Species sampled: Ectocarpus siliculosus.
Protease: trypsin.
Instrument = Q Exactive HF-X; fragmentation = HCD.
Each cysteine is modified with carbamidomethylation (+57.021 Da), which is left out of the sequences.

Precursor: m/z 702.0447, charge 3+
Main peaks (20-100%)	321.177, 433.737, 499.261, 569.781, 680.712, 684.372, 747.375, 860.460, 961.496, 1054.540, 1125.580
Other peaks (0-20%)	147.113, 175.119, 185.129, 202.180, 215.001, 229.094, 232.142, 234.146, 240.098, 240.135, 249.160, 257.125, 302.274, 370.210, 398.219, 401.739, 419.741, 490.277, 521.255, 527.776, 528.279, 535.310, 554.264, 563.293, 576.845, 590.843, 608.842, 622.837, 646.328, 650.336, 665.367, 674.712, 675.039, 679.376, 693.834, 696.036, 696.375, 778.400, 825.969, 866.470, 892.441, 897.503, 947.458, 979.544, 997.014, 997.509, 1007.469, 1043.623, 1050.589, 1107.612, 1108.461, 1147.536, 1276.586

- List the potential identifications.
  HGRIAM[Oxidation]LAIAGHLTQQNTR (0.99)

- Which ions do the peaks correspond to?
  175.119 is y1+; 185.129 is int. IA; 257.125 is int. QQ; 398.219 is b7++; 433.737 is b8++; 490.277 is b9++; 499.261 is y8++; 527.776 is y9++; 528.279 is y9++ M+1; 535.310 is b5+; 563.293 is y10++; 622.837 is b12++; 646.328 is y5+; 679.376 is b13++; 680.712 is precursor-CH4SO+++; 696.036 is precursor-H2O+++; 696.375 is precursor-NH3+++; 747.375 is y6+; 778.400 is b7-NH3+; 860.460 is y7+; 866.470 is b8+; 979.544 is b9+; 997.509 is y8+; 1050.589 is b10+; 1054.540 is y9+; 1107.612 is b11+; 1125.580 is y10+

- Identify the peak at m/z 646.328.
  Ion: y5+. m/z: 646.328. Corresponds to the last 5 residues (QQNTR), charge 1+.

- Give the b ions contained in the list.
  b5, b7, b8, b9, b10, b11, b12 and b13.

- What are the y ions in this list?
  y1, y5, y6, y7, y8, y9 and y10.